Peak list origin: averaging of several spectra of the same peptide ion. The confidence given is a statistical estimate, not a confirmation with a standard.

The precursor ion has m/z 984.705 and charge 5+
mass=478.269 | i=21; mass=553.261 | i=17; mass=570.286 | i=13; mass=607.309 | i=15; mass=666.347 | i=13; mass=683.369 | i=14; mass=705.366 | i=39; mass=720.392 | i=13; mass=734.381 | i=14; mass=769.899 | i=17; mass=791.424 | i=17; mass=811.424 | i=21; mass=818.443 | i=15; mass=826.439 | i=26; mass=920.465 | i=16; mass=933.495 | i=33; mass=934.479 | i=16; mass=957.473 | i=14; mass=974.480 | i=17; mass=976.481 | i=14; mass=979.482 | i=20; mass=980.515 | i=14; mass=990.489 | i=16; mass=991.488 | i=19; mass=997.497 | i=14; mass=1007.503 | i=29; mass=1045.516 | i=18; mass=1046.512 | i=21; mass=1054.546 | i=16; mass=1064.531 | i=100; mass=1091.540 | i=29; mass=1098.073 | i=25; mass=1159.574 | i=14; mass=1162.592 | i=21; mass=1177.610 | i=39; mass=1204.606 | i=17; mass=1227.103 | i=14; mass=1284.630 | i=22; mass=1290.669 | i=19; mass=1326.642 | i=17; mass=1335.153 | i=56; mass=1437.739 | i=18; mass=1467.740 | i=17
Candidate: QIQEALQYANQAQVTKPQIQQTGEDITQDTLFLLGSEALESMIK [90%]
PTMs: none; Chemical formula: C214H348N56O74S; Monoisotopic mass: 4918.4910 Da; Share of listed intensity explained: 54%; Taxon: Escherichia coli
Marked peaks: 478.269 [y4+], 553.261 [b5-NH3+], 570.286 [b5+], 607.309 [y5+], 666.347 [b6-NH3+], 683.369 [b6+], 720.392 [y6+], 791.424 [y7+], 811.424 [b7+], 826.439 [y15++], 920.465 [y8+], 957.473 [b8-NH3+], 974.480 [b8+], 990.489 [y9-NH3+], 991.488 [y9-NH3+ isotope], 1007.503 [y9+], 1045.516 [b9+], 1046.512 [y10-H2O+], 1064.531 [y10+], 1159.574 [b10+], 1177.610 [y11+], 1290.669 [y12+], 1437.739 [y13+]

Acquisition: Derived from Escherichia coli. Fragmentation technique: HCD.